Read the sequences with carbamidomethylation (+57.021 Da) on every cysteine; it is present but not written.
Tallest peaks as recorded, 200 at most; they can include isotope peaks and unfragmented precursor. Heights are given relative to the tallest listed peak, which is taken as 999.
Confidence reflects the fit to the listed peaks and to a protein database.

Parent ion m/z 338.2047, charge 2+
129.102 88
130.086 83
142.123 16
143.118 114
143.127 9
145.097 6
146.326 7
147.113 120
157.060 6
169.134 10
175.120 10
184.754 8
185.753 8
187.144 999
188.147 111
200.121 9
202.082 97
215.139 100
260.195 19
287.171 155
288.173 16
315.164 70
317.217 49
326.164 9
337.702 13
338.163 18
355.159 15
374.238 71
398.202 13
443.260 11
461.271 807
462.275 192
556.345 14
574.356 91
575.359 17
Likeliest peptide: TLSGGIK, confident
Modifications: none
Molecular formula: C29H54N8O10
Calculated mass: 674.3963 Da
Share of listed intensity explained: 87%
Ion assignments: 129.102 (y1-H2O) | 130.086 (y1-NH3) | 147.113 (y1) | 187.144 (a2) | 188.147 (a2 iso1) | 202.082 (internal SGG) | 215.139 (b2) | 260.195 (y2) | 315.164 (internal LSGG) | 317.217 (y3) | 374.238 (y4) | 398.202 (b5-H2O) | 443.260 (y5-H2O) | 461.271 (y5) | 462.275 (y5 iso1) | 556.345 (y6-H2O) | 574.356 (y6) | 575.359 (y6 iso1)

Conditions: This one is from Homo sapiens. Protease used: trypsin. Fragmentation was done with HCD.